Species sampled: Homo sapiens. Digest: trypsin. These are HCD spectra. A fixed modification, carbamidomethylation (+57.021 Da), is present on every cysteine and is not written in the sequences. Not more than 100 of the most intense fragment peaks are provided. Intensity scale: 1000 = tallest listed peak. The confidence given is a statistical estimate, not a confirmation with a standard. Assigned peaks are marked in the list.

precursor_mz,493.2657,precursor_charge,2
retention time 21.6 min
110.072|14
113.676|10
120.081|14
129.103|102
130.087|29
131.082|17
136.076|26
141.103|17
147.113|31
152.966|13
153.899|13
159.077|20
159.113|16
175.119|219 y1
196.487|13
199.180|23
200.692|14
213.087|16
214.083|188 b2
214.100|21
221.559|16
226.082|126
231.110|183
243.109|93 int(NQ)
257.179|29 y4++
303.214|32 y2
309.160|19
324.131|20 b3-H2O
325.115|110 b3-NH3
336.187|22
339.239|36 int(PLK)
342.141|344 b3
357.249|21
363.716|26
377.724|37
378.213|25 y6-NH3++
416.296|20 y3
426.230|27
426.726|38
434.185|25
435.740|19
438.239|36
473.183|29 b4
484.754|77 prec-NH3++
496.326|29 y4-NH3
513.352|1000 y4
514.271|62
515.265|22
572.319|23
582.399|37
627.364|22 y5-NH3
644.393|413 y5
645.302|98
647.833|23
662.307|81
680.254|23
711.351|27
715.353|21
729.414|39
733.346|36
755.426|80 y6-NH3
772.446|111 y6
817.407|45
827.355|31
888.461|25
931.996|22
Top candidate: (ac)-GNQMPLKR [99%]
Modified residues: acetylation on the N-terminus; Formula: C41H72N14O12S; Monoisotopic mass: 984.5175 Da; Cleavages seen: 6 of 7; Source protein: Fasciculation and elongation protein zeta-1 (FEZ1, Q99689); Protein positions: 307-314; Precursor neutral mass: 984.517 Da